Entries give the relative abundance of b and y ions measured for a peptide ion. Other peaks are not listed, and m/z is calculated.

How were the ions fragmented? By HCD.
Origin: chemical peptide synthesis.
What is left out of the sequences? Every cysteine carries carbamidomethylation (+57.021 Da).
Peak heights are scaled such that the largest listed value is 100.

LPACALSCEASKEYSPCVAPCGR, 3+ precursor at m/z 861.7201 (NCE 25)
916.413|100 (y8)
458.710|65 (y8++)
1187.008|46 (y21++)
1003.445|42 (y9)
489.224|37 (y4)
834.374|36 (b15++)
979.414|33 (y17++)
502.226|28 (y9++)
790.858|27 (b14++)
1151.490|26 (y20++)
560.261|25 (y5)
1667.740|23 (b15)
709.326|19 (b13++)
1047.968|19 (b19++)
1035.956|19 (y18++)
791.361|17 (y14++)
1073.475|17 (b10)
1002.438|16 (b9)
819.360|16 (y7)
1071.474|15 (y19++)
1166.508|14 (y10)
1235.535|13 (y22++)
1160.507|13 (b11)
1295.551|12 (y11)

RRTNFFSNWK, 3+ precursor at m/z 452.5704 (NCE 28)
512.260|100 (b8++)
605.299|33 (b9++)
147.113|30 (y1)
447.235|14 (y3)
534.267|8 (y4)
455.238|7 (b7++)
333.192|6 (y2)
1023.512|4 (b8)
681.336|4 (y5)
338.188|2 (b5++)
264.654|2 (b4++)

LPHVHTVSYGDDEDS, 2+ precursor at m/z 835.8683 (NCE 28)
783.347|100 (b14++)
661.312|86 (b12++)
725.833|70 (b13++)
784.446|50 (b7)
730.800|49 (y13++)
779.326|34 (y14++)
1034.542|30 (b9)
221.077|28 (y2)
871.478|27 (b8)
887.290|27 (y8)
603.799|26 (b11++)
800.258|21 (y7)
637.195|21 (y6)
584.330|19 (b5)
1321.617|19 (b12)
685.378|19 (b6)
1206.590|18 (b11)
348.203|16 (b3)
1091.563|16 (b10)
447.271|13 (b4)
211.144|11 (b2)
580.173|11 (y5)
546.285|11 (b10++)
1450.660|10 (b13)
350.119|10 (y3)
1460.592|10 (y13)
106.050|9 (y1)
1224.465|8 (y11)
517.775|8 (b9++)
465.146|8 (y4)
436.243|7 (b8++)
1323.534|6 (y12)
986.359|5 (y9)
1087.406|4 (y10)

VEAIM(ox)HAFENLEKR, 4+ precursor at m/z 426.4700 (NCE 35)
432.257|100 (y3)
303.214|99 (y2)
1006.532|76 (y8)
659.383|76 (y5)
175.119|74 (y1)
572.299|74 (y9++)
935.495|65 (y7)
788.426|54 (y6)
545.341|48 (y4)
229.118|42 (b2)
503.769|29 (y8++)
645.817|19 (y10++)
273.174|18 (y4++)
330.195|16 (y5++)
468.251|15 (y7++)
381.868|12 (y9+++)
1143.591|6 (y9)
702.359|6 (y11++)
300.155|5 (b3)
430.880|5 (y10+++)
492.254|4 (y12+++)

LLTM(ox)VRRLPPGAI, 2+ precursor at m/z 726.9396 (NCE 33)
454.266|100 (y5)
670.398|89 (y12++)
328.223|21 (b3)
227.175|16 (b2)
357.213|11 (y4)
661.392|9 (b12++)
723.451|9 (y7)
489.814|8 (y9++)
567.350|8 (y6)
443.768|5 (b7++)
203.139|5 (y2)
886.529|4 (b7)
132.102|4 (y1)
999.613|3 (b8)

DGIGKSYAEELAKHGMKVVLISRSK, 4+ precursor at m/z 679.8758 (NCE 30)
703.446|100 (y6)
590.362|84 (y5)
672.019|73 (b19+++)
638.996|72 (b18+++)
802.515|61 (y7)
811.121|46 (y22+++)
709.714|42 (b20+++)
677.903|41 (y12++)
477.278|41 (y4)
147.113|35 (y1)
605.973|31 (b17+++)
777.469|22 (y14++)
749.416|20 (y20+++)
401.761|19 (y7++)
908.457|19 (b17++)
901.583|14 (y8)
451.295|13 (y8++)
1050.474|13 (b10)
747.408|12 (b21+++)
957.991|12 (b18++)
741.951|11 (y13++)
286.140|10 (b3)
599.357|10 (y16+++)
352.227|10 (y6++)
609.374|10 (y11++)
720.405|10 (y19+++)
834.011|10 (y15++)
921.431|9 (b9)
556.343|9 (y15+++)
518.648|8 (y14+++)
525.741|8 (b10++)
792.114|8 (y21+++)
452.271|8 (y12+++)
343.161|7 (b4)
898.532|7 (y16++)
642.372|7 (y17+++)
828.453|7 (b23+++)
558.288|6 (b6)
471.256|5 (b5)
390.246|5 (y3)
173.056|5 (b2)
234.145|4 (y2)

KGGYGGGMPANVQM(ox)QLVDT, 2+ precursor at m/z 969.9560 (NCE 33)
708.313|100 (b8)
682.808|58 (b14++)
1089.515|41 (b12)
990.446|26 (b11)
186.124|22 (b2)
1217.573|21 (b13)
803.379|21 (b16++)
577.273|21 (b7)
235.092|19 (y2)
406.208|18 (b4)
1364.609|18 (b14)
876.403|17 (b10)
746.837|14 (b15++)
495.727|13 (b11++)
609.290|13 (b13++)
545.261|12 (b12++)
120.066|12 (y1)
520.251|11 (b6)

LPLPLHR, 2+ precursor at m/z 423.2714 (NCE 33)
522.315|100 (y4)
211.144|32 (b2)
261.661|24 (y4++)
635.399|20 (y5)
175.119|18 (y1)
732.452|17 (y6)
366.729|8 (y6++)
312.178|4 (y2)
425.262|4 (y3)
324.228|2 (b3)
318.203|2 (y5++)